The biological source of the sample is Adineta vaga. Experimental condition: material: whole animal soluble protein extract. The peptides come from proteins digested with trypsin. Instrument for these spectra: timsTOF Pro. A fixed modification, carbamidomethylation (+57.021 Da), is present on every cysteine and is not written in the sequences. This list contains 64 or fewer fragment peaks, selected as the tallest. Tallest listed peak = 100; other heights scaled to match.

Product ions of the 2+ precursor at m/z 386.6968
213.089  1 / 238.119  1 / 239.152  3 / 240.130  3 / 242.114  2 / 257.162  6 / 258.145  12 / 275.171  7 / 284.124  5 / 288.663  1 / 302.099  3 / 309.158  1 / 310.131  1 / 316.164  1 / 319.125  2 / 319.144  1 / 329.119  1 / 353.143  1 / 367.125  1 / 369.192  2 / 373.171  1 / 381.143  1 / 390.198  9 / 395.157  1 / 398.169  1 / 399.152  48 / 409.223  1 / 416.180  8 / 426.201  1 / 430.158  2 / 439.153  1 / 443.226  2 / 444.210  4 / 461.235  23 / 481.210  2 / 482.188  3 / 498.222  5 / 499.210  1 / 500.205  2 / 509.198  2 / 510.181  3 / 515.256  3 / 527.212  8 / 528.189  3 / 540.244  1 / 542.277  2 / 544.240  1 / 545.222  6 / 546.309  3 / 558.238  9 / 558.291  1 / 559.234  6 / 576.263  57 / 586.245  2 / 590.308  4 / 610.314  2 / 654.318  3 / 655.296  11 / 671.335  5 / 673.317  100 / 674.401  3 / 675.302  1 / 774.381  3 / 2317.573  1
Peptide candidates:
#1 VPDADQK | very strong
Chemical formula: C32H53N9O13
Monoisotopic mass: 771.3763 Da
Error: +3.6 ppm
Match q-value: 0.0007
Residues the ladder does not order: Q6-K7
Marked peaks:
213.089: PD internal
257.162: y2-H2O
258.145: y2-NH3
275.171: y2
284.124: PDA internal
302.099: DAD internal
373.171: y3-NH3
390.198: y3
399.152: PDAD internal
430.158: DADQ internal
443.226: y4-H2O
444.210: y4-NH3
461.235: y4
498.222: b5
527.212: PDADQ internal
559.234: y5-NH3
576.263: y5
673.317: y6